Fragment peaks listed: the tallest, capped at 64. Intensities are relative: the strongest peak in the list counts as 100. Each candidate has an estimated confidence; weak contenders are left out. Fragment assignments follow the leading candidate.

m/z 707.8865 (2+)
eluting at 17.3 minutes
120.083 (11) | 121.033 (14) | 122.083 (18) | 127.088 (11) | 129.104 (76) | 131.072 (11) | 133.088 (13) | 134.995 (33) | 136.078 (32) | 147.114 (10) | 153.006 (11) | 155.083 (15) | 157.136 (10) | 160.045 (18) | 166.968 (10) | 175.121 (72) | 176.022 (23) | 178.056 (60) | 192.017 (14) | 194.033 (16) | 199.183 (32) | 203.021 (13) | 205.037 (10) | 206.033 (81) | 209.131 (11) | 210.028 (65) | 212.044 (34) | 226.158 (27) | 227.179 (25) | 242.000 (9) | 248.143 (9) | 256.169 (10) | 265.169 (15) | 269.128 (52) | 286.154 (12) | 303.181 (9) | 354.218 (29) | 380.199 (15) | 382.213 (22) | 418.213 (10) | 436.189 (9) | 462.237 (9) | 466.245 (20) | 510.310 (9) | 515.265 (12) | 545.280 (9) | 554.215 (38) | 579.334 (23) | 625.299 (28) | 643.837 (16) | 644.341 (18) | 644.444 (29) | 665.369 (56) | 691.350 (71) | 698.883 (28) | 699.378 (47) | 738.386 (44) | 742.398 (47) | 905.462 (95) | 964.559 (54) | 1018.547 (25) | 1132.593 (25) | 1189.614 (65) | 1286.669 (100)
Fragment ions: y1 +R (175.121); y2 +Q (303.181); y3 +Y (466.245); y4 +L (579.334); y5 +Y (742.398); y6 +Y (905.462); y7 +I (1018.547); y8 +N (1132.593); y9 +G (1189.614); y10 +P (1286.669); y10^2+ (643.837); b2 +KP (226.158); b5 +GNI (510.310); y2-NH3 (286.154); b2-NH3 (209.131); b3-H2O (265.169); b4-NH3 (380.199); precursor-H2O^2+ (698.883); precursor-NH3^2+ (699.378); PGN internal (269.128); PGNI internal (382.213); PGNIY internal (545.280); imm(Y) (136.078); y10^2+ isotope (644.341)
Proposed peptide: KPGNIYYLYQR (confidence 0.90)
Chemical formula: C67H99N17O17
Monoisotopic mass: 1413.7405 Da
Error: +12.7 ppm
Share of listed intensity explained: 43%
From protein: Uncharacterized protein C1orf50 homolog (Q5EBG8)
Precursor neutral mass: 1413.758 Da
Order taken from the database: none

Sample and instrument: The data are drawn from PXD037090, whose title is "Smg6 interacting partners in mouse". Sampled organism(s): Mus musculus. The study asks how the NMD endonuclease SMG6 acts in male germ cells and whether it links to the chromatoid body and the piRNA pathway. Testis lysates from adult mice were immunoprecipitated with anti-SMG6, anti-SMG7 or rabbit IgG control, and the bound proteins were identified by mass spectrometry. Experimental condition: material: testis lysate; treatment: immunoprecipitation with anti-SMG7. The protease here was trypsin. Acquisition details: instrument LTQ Orbitrap Elite, fragmentation HCD.